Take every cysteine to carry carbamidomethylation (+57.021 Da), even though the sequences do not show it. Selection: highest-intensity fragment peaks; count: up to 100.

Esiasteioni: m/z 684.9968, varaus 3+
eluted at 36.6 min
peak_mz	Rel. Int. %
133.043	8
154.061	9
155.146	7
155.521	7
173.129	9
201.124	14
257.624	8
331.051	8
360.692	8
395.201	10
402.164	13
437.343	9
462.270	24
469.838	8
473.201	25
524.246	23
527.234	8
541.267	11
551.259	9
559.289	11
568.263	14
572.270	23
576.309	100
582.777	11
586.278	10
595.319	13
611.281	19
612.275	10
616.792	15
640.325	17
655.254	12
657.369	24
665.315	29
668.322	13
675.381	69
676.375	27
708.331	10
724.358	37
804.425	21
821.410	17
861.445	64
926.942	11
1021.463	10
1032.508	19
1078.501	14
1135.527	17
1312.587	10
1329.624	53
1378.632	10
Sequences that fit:
  LSSGLHEPPGGCGEVNSLSR, 99%
Modifications: only the fixed ones; Elemental formula: C84H137N27O31S; Theoretical neutral mass: 2051.9695 Da; Precursor error: -0.4 ppm; Matched intensity: 67%; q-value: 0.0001; From protein: Adenylyl cyclase-associated protein 2 (Cap2, P52481)
Fragment matches: imm. C(cam) = 133.043, a2 = 173.129, b2 = 201.124, int SGLH = 395.201, y4 = 462.270, y5-NH3 = 559.289, y11(2+) = 568.263, y5 = 576.309, b6 = 595.319, y12(2+) = 616.792, y6-H2O = 657.369, y13(2+) = 665.315, y6 = 675.381, b7 = 724.358, y7 = 804.425, b8 = 821.410, y8 = 861.445, y18(2+) = 926.942, y9 = 1021.463, b11 = 1032.508, y10 = 1078.501, y11 = 1135.527, y13-NH3 = 1312.587, y13 = 1329.624, b14 = 1378.632

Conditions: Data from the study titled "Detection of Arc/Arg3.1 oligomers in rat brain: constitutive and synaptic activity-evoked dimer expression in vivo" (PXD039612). Material from Rattus norvegicus was analysed. Digestion: trypsin. Peptides were fragmented with HCD and the spectra were recorded on Orbitrap Exploris 480.